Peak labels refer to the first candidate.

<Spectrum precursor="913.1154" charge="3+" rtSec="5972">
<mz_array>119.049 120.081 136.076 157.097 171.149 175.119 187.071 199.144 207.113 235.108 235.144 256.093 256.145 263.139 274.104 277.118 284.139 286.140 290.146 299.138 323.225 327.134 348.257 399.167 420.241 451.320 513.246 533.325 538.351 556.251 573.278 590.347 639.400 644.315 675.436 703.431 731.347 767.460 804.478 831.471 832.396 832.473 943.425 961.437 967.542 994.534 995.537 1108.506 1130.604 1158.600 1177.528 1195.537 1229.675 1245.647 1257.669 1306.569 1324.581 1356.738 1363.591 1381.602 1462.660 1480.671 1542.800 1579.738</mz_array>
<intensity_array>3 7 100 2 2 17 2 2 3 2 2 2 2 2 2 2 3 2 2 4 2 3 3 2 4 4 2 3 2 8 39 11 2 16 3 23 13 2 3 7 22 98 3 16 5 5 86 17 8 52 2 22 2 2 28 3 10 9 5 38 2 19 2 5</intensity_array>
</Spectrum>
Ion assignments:
* 136.076 = immonium Y
* 832.473 = b5
* 995.537 = b6
* 1158.600 = b7
* 573.278 = y4
* 1381.602 = y12
* 1257.669 = b8
* 703.431 = b4
* 1195.537 = y10
* 832.396 = y7
* 1480.671 = y13
* 175.119 = y1
* 1108.506 = y9
* 961.437 = y8
* 644.315 = y5
* 731.347 = y6
* 590.347 = b3
* 1324.581 = y11
* 1356.738 = b9
* 556.251 = y4-NH3
* 1130.604 = a7
* 120.081 = immonium F
* 1363.591 = y12-H2O
* 967.542 = a6
* 1579.738 = y14
* 420.241 = b1
* 299.138 = internal-YY-CO
* 207.113 = internal-SF-CO
* 804.478 = a5
* 533.325 = b2
* 284.139 = internal-PW
* 943.425 = y8-H2O
* 675.436 = a4
* 1306.569 = y11-H2O
* 327.134 = internal-YY
* 235.144 = internal-YV-CO
* 1177.528 = y10-H2O
* 171.149 = internal-VV-CO
* 187.071 = internal-GE
* 1462.660 = y13-H2O
* 1229.675 = a8
* 274.104 = internal-GES
* 399.167 = internal-PWD
* 256.093 = internal-GES-H2O
* 286.140 = internal-VGE
* 256.145 = internal-PW-CO
* 235.108 = internal-SF
* 263.139 = internal-YV
* 290.146 = y2
* 1542.800 = b11
* 277.118 = internal-FE
* 157.097 = internal-VG
* 199.144 = internal-VV
Ranking: {"(+304.21)-DLGLEYYVVGESFETSAPWDR": 0.99}
Formula: C119[13C]7H182N26[15N]2O40 | Mass error: +0.0 ppm | Intensity explained: 96% | Bond coverage: 19 of 20 | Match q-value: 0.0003 | Protein match: Alkyldihydroxyacetonephosphate synthase, peroxisomal (Agps, Q9EQR2) | Species: Rattus norvegicus | Residues the ladder does not order: P18-W19

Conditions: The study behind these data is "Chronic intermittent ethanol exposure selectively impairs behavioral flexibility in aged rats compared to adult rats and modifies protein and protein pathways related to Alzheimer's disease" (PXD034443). The sample was sourced from Rattus norvegicus. Recorded for this sample: material: hippocampus; time: young adult (8 weeks old at start); tmt mix: ethanol gavage and water gavage rats; fraction: 19. Proteins were digested with trypsin. Instrument | Q Exactive HF.